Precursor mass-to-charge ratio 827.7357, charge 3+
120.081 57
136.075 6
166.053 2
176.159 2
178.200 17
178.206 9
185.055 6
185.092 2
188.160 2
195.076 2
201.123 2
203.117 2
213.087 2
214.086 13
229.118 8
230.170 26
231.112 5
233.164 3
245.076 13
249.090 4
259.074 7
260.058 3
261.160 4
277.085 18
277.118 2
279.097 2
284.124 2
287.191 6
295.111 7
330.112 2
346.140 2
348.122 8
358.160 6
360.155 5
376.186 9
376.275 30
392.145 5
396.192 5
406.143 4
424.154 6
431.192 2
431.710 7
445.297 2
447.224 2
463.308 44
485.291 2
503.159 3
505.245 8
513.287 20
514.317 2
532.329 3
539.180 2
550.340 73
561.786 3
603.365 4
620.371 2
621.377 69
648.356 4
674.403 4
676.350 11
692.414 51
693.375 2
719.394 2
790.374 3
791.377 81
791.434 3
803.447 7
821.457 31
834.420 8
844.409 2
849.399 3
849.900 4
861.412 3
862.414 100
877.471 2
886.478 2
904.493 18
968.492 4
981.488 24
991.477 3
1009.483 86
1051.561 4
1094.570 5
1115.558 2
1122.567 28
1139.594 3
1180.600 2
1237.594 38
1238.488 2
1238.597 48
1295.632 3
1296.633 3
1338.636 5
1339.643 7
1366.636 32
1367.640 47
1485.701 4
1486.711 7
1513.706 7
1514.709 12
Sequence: [TMT6plex]-GPEYDAFLDEFM[Oxidation]EAASSK[TMT6plex]
Estimated probability: 99%
Calculated mass: 2480.1823 Da | Error: +1.2 ppm | Explained intensity: 89% | Bond coverage: 16 of 17 | Protein: NADP-dependent malic enzyme (Me1, P06801) | Taxon: Mus musculus | Precursor neutral mass: 2480.185 Da
Matched peaks: immonium F 120.081; immonium Y 136.075; internal LD-CO 201.123; internal LD 229.118; tag ion 230.170; internal FL-CO 233.164; internal DE 245.076; internal M[Oxidation]E-CO 249.090; internal M[Oxidation]E-H2O 259.074; internal FL 261.160; internal M[Oxidation]E 277.085; internal EF 277.118; internal YD 279.097; b1 287.191; internal FM[Oxidation] 295.111; internal M[Oxidation]EA-H2O 330.112; internal M[Oxidation]EA 348.122; internal LDE 358.160; internal FLD 376.186; y1 376.275; internal DEF 392.145; internal EFM[Oxidation]-H2O 406.143; internal EFM[Oxidation] 424.154; y2-H2O 445.297; internal DAFL 447.224; y2 463.308; a3 485.291; b3 513.287; y3-H2O 532.329; internal DEFM[Oxidation] 539.180; y3 550.340; y4-H2O 603.365; y4 621.377; a4 648.356; y5-H2O 674.403; b4 676.350; y5 692.414; b5 791.377; y6-H2O 803.447; y6 821.457; a6 834.420; b6-H2O 844.409; b6 862.414; y7-CH4SO 904.493; y7 968.492; a7 981.488; b7-H2O 991.477; b7 1009.483; y8-CH4SO 1051.561; a8 1094.570; y8 1115.558; b8 1122.567; y9-CH4SO 1180.600; b9 1237.594; b9 M+1 1238.597; y10-CH4SO 1295.632; y10-CH4SO M+1 1296.633; a10 1338.636; a10 M+1 1339.643; b10 1366.636; b10 M+1 1367.640; a11 1485.701; a11 M+1 1486.711; b11 1513.706; b11 M+1 1514.709

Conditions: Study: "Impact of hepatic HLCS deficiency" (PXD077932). The sample was sourced from Mus musculus. The sample: run type: fraction series; material: liver; genotype: Hlcs floxed; time: 24 h fasted; tmt mix: eGFP-injected control and iCre-injected Hlcs liver knockout; fraction: 13. The digestion used trypsin. Instrument: Orbitrap Fusion Lumos, HCD.